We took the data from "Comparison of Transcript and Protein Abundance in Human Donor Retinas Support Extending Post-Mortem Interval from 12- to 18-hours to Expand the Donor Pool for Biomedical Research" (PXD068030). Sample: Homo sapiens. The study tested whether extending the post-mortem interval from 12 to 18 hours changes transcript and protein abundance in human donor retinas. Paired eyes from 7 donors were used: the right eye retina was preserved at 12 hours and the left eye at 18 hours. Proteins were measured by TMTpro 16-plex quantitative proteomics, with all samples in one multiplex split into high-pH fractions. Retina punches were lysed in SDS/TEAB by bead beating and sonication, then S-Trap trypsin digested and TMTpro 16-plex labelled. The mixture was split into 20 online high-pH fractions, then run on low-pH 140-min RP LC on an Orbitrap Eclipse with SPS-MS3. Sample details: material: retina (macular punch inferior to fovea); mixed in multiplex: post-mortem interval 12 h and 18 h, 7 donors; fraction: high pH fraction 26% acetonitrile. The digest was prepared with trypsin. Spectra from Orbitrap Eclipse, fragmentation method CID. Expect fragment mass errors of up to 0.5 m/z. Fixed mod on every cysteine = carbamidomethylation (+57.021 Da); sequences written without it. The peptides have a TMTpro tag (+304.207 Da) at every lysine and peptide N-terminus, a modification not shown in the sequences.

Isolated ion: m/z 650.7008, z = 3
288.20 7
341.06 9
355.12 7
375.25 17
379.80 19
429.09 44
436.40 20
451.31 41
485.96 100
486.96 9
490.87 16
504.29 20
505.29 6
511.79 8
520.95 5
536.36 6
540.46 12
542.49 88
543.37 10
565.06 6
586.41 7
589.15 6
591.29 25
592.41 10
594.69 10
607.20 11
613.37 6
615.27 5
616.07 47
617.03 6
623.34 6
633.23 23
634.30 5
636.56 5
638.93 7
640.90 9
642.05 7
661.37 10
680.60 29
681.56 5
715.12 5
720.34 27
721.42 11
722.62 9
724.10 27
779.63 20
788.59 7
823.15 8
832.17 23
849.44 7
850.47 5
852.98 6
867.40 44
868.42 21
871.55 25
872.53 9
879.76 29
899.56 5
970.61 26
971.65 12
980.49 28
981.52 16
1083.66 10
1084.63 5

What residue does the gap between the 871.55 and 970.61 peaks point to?
The separation is 99.06, consistent with valine (V) at residue mass 99.07.

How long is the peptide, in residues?
Residue count: 14.

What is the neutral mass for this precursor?
M = (m/z − 1.00728) × 3 = 1949.081 Da.

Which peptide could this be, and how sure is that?
  LQDPLVLFESESLR 0.99

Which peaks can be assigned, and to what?
y2 288.20
y3 375.25
y4 504.29
y5 591.29
y6 720.34
y7 867.40
y8 980.49
y8++ 490.87
y9++ 540.46
b3 661.37
b5 871.55
b5++ 436.40
b6 970.61
b6++ 485.96
b7 1083.66
b7++ 542.49
b8++ 616.07
b9++ 680.60
b10++ 724.10
b11++ 788.59
b12++ 832.17
y7-H2O 849.44
b11-H2O++ 779.63
y4 13C 505.29
y5 13C 592.41
y6 13C 721.42
y7 13C 868.42
b5 13C 872.53
b6 13C 971.65
y8 13C 981.52
b7 13C 1084.63

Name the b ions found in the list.
b3, b5, b6, b7, b8, b9, b10, b11 and b12.

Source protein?
BLOC-2 complex member HPS5 (HPS5, Q9UPZ3), residues 624 to 637.